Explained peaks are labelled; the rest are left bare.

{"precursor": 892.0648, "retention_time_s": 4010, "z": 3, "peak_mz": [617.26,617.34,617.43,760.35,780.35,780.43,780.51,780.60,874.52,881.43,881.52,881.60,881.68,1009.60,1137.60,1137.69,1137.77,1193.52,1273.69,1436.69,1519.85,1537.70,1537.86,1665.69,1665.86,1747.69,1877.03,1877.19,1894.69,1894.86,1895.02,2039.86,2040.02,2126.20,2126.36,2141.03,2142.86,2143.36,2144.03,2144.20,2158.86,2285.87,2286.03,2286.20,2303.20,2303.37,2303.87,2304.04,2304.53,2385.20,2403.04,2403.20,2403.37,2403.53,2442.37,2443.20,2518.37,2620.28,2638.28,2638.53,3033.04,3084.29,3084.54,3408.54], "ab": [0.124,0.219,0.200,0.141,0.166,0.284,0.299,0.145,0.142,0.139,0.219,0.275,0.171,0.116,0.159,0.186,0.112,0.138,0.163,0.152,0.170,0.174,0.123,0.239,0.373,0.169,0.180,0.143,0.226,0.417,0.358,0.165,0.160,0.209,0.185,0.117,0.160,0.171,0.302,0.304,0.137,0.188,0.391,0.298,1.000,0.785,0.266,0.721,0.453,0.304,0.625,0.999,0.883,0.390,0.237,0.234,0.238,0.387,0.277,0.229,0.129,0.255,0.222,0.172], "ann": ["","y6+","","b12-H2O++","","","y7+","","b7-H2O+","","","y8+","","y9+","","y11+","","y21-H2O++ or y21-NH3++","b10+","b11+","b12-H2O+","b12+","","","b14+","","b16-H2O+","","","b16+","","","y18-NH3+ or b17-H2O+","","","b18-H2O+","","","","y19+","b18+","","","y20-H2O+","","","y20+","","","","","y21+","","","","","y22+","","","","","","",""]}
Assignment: [Carbamidomethyl]-VDVC[Carbamidomethyl]SNC[Carbamidomethyl]HPFYTGAQTYTNVAGR - 0.80; VDVC[Carbamidomethyl]SNC[Carbamidomethyl]H[Carbamidomethyl]PFYTGAQTYTNVAGR - 0.05
Source protein: 50S ribosomal protein L31 (rpmE, A0AAE2EJ16)
Residues: 37-59

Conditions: Species listed for the study: Mycoplasmoides genitalium G37 and Mycoplasma mycoides subsp. capri str. GM12. Recorded for this sample: strain: JCVI-Syn3A; material: membrane-enriched cell fraction; genotype: synthetic minimal genome; medium: SP4 medium with 3 mg/mL maltose; time: stationary phase; extract: trypsin/Lys-C digest, C18 cleanup. The peptides result from digestion with trypsin. Data acquired on LTQ Orbitrap Velos Pro. The fragment scans are low resolution (about ±0.5 m/z).